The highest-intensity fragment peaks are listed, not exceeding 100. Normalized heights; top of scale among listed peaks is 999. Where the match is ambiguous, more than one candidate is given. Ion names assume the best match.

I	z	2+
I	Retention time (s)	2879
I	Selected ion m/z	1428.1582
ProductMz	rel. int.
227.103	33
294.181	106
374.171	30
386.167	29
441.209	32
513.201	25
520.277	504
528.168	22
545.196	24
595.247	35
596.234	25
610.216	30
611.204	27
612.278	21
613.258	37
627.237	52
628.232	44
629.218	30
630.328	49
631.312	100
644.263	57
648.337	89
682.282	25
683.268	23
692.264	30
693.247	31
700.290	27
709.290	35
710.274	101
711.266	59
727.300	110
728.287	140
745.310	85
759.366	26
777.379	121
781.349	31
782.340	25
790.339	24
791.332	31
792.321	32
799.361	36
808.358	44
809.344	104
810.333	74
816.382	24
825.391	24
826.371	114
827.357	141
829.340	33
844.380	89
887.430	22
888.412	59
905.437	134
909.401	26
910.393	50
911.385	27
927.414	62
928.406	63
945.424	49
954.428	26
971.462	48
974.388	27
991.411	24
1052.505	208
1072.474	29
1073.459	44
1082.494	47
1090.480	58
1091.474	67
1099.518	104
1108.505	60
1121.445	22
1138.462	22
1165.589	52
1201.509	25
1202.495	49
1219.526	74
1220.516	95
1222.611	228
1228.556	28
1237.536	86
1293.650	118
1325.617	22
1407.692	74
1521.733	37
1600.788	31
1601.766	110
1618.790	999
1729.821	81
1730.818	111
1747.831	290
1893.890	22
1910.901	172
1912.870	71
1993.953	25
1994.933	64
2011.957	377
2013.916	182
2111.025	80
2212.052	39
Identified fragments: int. EP at 227.103; y2 at 294.181; int. PEF at 374.171; b4 at 386.167; y4 at 520.277; b7-NH3 at 627.237; b7-NH3 isotope at 628.232; y5-H2O at 630.328; y5-NH3 at 631.312; b7 at 644.263; y5 at 648.337; b8-H2O at 727.300; b8-NH3 at 728.287; b8 at 745.310; y6-H2O at 759.366; y6 at 777.379; a9 at 816.382; b9-H2O at 826.371; b9-NH3 at 827.357; b9 at 844.380; y7-H2O at 887.430; y7-NH3 at 888.412; y7 at 905.437; b10-H2O at 927.414; b10-NH3 at 928.406; b10 at 945.424; y8 at 1052.505; b11-H2O at 1090.480; b11-NH3 at 1091.474; y9 at 1165.589; b12-H2O at 1219.526; b12-NH3 at 1220.516; y10 at 1222.611; b12 at 1237.536; y11 at 1293.650; y12 at 1407.692; y13 at 1521.733; y14-H2O at 1600.788; y14-NH3 at 1601.766; y14 at 1618.790; y15-H2O at 1729.821; y15-NH3 at 1730.818; y15 at 1747.831; y16 at 1910.901; y17 at 2011.957; y18 at 2111.025; y19 at 2212.052
First choice: VDGNSGNTVTYEPNNAGLFQEQPEFK
Reliability: secure
Elemental formula: C124H183N33O45; Theoretical neutral mass: 2854.3046 Da; Precursor error: -1.0 ppm; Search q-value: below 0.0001; From protein: Catalase (GPY51_13850, A0A6L9JQA5); Protein positions: 372-397; Species: Photorhabdus laumondii; Measured neutral mass: 2854.302 Da

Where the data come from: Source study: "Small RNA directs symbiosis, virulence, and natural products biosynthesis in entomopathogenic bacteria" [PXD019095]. The sample is from Photorhabdus laumondii. The sample was digested using trypsin. MS/MS acquired on Q Exactive.